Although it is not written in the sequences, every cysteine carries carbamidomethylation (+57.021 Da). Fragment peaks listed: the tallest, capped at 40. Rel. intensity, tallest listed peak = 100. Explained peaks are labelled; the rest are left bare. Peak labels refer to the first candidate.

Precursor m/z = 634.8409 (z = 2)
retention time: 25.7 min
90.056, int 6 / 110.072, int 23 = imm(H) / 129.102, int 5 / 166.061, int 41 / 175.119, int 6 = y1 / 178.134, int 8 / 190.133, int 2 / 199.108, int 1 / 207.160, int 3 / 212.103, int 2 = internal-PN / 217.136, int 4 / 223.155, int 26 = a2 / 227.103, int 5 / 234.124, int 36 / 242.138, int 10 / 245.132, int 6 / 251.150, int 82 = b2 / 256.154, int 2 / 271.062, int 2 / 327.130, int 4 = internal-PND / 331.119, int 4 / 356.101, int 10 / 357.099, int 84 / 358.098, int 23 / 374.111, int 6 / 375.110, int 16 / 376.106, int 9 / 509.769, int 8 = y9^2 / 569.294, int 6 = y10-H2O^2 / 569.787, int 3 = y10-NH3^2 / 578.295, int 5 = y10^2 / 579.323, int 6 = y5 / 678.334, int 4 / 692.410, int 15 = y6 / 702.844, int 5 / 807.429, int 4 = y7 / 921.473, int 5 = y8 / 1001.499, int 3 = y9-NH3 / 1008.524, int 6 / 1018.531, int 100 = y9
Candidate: LHPNDLGYIAR, 0.99
Calculated monoisotopic mass: 1267.6673 Da
Mass error: -0.1 ppm
Residues whose order the peaks leave open: G7-A10

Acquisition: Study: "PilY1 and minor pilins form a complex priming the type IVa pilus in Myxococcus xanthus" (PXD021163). Origin (species): Myxococcus xanthus DK 1622. The sample: strain: DK1622 derivative. The protease here was trypsin. These spectra were measured on Q Exactive.